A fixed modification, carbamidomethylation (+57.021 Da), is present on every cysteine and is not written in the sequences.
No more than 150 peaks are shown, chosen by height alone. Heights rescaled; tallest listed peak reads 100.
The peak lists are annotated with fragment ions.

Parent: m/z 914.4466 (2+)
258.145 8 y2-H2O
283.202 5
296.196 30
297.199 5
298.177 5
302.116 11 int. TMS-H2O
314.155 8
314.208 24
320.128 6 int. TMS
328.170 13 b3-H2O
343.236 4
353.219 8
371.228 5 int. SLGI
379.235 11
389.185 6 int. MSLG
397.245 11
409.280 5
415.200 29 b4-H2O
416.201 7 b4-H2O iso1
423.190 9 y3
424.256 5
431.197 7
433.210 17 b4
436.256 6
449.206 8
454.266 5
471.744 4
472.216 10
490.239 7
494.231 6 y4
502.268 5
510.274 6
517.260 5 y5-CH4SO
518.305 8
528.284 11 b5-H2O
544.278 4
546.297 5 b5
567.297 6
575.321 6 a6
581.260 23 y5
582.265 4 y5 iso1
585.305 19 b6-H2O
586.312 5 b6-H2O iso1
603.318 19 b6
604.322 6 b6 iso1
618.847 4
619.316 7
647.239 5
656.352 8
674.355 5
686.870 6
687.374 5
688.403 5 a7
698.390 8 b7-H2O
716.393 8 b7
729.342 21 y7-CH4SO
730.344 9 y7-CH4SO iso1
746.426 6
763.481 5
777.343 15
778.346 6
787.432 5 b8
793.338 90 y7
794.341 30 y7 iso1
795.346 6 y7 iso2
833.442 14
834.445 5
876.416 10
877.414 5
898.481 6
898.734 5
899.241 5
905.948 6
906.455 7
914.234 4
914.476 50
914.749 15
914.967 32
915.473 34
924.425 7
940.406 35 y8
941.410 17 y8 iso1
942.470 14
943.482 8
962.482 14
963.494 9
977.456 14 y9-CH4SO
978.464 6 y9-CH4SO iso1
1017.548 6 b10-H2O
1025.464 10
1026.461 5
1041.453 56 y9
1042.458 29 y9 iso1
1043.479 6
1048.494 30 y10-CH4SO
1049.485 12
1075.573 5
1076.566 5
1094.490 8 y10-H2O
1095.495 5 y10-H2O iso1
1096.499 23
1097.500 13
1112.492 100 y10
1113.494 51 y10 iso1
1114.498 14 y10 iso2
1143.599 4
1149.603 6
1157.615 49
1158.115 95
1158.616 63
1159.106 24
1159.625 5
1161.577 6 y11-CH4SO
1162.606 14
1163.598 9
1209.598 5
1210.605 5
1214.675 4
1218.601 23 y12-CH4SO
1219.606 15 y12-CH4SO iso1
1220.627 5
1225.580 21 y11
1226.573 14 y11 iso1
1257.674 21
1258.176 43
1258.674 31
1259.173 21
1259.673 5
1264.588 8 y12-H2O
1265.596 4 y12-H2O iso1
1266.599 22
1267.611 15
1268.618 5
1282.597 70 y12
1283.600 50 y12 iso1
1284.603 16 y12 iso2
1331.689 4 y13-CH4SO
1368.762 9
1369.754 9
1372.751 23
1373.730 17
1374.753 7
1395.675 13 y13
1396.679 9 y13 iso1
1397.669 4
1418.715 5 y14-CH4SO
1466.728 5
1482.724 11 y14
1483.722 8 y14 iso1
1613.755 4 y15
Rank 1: ITMSLGIATFPDSAM[Oxidation]EK, probability 99%
Modifications: oxidation on M15 | Chemical formula: C79H130N18O27S2 | Precursor error: -0.4 ppm | Intensity explained: 48% | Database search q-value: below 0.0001 | Source protein: diguanylate cyclase (HNV28_36875, A0A7Y4IR32) | Residues: 665-681 | Organism: Myxococcus xanthus | Neutral mass: 1826.879 Da | Stretches of unproven order: I1-T2, P11-D12, M15-K17
Further peaks fit a co-eluting peptide: LISLPYSRPQNVPLSIESSNVASLR, charge 3, m/z 914.17; its peaks: b3 = 314.208, y8 = 833.442, y10 = 1075.573, y11 = 1162.606, b12 = 1368.762

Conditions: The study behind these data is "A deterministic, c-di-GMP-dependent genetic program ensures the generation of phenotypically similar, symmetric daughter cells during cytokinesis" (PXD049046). This one is from Myxococcus xanthus. Sample conditions: material: cells; treatment: biotin 100 µM and cephalexin 35 µg/ml; time: 4 h; medium: 1% CTT liquid medium; extract: streptavidin enrichment of biotinylated proteins, on-bead tryptic digest. Enzyme: trypsin. These are HCD spectra acquired on Orbitrap Exploris 480.